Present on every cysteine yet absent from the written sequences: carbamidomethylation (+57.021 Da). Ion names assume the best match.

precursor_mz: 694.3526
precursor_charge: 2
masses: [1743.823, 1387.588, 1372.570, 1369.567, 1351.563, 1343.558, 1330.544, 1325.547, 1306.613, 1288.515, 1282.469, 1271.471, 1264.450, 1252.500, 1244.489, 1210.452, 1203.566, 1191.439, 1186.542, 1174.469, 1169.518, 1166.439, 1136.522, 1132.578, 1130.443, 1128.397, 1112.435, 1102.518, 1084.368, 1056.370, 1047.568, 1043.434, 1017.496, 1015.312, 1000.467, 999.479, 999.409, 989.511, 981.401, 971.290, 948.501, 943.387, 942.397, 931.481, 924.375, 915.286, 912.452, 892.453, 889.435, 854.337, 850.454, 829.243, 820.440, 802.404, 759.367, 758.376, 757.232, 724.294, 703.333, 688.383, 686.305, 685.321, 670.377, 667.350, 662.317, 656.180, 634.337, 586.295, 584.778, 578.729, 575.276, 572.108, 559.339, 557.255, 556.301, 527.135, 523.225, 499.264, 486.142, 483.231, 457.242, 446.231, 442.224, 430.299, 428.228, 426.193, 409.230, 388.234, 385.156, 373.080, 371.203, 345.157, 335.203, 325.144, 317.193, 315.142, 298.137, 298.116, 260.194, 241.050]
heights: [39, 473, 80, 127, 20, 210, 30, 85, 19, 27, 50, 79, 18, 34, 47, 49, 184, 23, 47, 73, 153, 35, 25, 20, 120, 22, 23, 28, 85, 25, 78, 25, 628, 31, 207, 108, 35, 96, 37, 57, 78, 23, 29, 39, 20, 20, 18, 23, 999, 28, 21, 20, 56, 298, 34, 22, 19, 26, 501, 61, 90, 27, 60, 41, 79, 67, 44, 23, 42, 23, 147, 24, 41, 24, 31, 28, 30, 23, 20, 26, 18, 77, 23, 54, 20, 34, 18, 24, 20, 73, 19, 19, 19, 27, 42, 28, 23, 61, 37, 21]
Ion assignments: 317.193 (y3+), 446.231 (y4+), 575.276 (y5+), 703.333 (y6+), 802.404 (y7+), 889.435 (y8+), 1017.496 (y9+), 1203.566 (y10+), 371.203 (b3+), 499.264 (b4+), 586.295 (b5+), 428.228 (y4-H2O+), 685.321 (y6-H2O+), 686.305 (y6-NH3+), 999.479 (y9-H2O+), 1000.467 (y9-NH3+), 1186.542 (y10-NH3+), 667.350 (b6-H2O+), 315.142 (internal-WQ)
Candidates, best first:
  ALWQSVQEEAAR, probability 99%
Calculated monoisotopic mass: 1386.6892 Da
Intensity explained: 47%
Cleavages seen: 8 of 11
From protein: 4-hydroxyphenylpyruvate dioxygenase-like protein (Hpdl, Q8K248)
Taxon: Mus musculus

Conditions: The sample was prepared from Mus musculus. Sample conditions: material: sperm from caudal epididymis; time: 8 weeks old; multiplexed genotypes: Tmem232 knockout and wild type. Digestion was done with trypsin. The measurements were made on timsTOF Pro. Peaks come from MaxQuant's processed lists, in which most multiply charged fragments are given as 1+.